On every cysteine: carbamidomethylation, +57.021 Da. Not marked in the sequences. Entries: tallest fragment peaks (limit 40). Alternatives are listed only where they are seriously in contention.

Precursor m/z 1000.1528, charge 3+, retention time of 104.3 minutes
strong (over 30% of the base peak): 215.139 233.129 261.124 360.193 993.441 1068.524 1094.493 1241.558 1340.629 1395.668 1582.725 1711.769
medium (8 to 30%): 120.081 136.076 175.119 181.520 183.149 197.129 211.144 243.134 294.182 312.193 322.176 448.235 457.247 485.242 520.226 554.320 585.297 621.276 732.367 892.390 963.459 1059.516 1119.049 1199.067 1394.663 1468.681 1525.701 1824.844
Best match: ELPYVCTPLTLEGGQVFTTCFHCLR
Chance of being right: 0.90
Other possibilities: none found
Molecular formula: C133H204N34O39S3
Matched intensity: 90%
Protein match: Histone lysine methyltransferase, SET, putative (TGME49_292170, S8F0I2)
Protein positions: 341-365
Matched peaks: 120.081 (F immonium) | 136.076 (Y immonium) | 175.119 (y1) | 183.149 (int LP-CO) | 211.144 (int LP) | 215.139 (a2) | 233.129 (int PY-CO) | 243.134 (b2) | 261.124 (int PY) | 312.193 (a3) | 322.176 (b3-H2O) | 360.193 (int PYV) | 448.235 (y3) | 485.242 (b4-H2O) | 520.226 (int PYVC) | 554.320 (int PLTLE) | 585.297 (y4) | 621.276 (y9^2+) | 732.367 (y5) | 892.390 (y6) | 963.459 (y16^2+) | 993.441 (y7) | 1059.516 (y18-H2O^2+) | 1068.524 (y18^2+) | 1094.493 (y8) | 1119.049 (y19^2+) | 1199.067 (y20^2+) | 1241.558 (y9) | 1340.629 (y10) | 1468.681 (y11) | 1525.701 (y12) | 1582.725 (y13) | 1711.769 (y14) | 1824.844 (y15)

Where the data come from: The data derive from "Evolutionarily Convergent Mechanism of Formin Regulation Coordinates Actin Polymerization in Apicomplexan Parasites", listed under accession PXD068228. In terms of species, the sample is from Toxoplasma gondii ME49. Conditions of this sample: strain: ME49; extract: in-gel tryptic digest. The proteins were cleaved with trypsin. MS used: Orbitrap Eclipse.